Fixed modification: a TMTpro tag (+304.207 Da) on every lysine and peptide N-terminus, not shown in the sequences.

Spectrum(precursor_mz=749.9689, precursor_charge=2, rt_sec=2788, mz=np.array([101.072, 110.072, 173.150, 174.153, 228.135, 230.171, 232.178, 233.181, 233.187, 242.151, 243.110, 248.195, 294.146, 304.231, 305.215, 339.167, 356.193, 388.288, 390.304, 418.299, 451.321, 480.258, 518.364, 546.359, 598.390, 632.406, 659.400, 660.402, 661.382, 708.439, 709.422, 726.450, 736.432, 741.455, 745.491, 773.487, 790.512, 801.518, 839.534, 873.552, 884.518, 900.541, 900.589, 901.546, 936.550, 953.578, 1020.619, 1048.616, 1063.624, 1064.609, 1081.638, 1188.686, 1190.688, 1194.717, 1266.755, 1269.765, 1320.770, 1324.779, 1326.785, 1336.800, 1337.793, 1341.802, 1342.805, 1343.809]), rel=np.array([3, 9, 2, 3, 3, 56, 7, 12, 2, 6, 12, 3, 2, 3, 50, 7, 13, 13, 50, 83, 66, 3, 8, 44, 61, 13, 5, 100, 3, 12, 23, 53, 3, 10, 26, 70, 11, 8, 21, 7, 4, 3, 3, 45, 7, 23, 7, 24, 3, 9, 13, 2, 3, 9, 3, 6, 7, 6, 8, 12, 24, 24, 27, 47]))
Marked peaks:
| m/z | ion |
|---|---|
| 451.321 | y1 |
| 598.390 | y2 |
| 726.450 | y3 |
| 839.534 | y4 |
| 953.578 | y5 |
| 1081.638 | y6 |
| 418.299 | b1 |
| 546.359 | b2 |
| 660.402 | b3 |
| 773.487 | b4 |
| 901.546 | b5 |
| 1048.616 | b6 |
| 708.439 | y3-18 |
| 709.422 | y3-17 |
| 936.550 | y5-17 |
| 1064.609 | y6-17 |
| 884.518 | b5-17 |
| 390.304 | a1 |
| 518.364 | a2 |
| 632.406 | a3 |
| 745.491 | a4 |
| 873.552 | a5 |
| 1020.619 | a6 |
| 741.455 | precursor-17^2 |
| 228.135 | internal NI |
| 242.151 | internal IQ |
| 243.110 | internal QN |
| 356.193 | internal QNI |
| 101.072 | imm. Q |
| 305.215 | cleaved tag |
First choice: LQNIQFK
Assignment confidence: 99%
Molecular formula: C57[13C]14H117N13[15N]4O17
Theoretical neutral mass: 1497.9164 Da
Error: +4.5 ppm
Explained intensity: 72%
Bond coverage: 6 of 6
Source protein: Short-chain specific acyl-CoA dehydrogenase, mitochondrial (Acads, Q07417)
Residues: 307-313
Observed mass: 1497.923 Da
Order not shown by the fragments: none

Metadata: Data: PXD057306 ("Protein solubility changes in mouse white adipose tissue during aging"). The material is from Mus musculus. Digestion was done with trypsin. Fragment spectra were generated by HCD and measured on Q Exactive HF.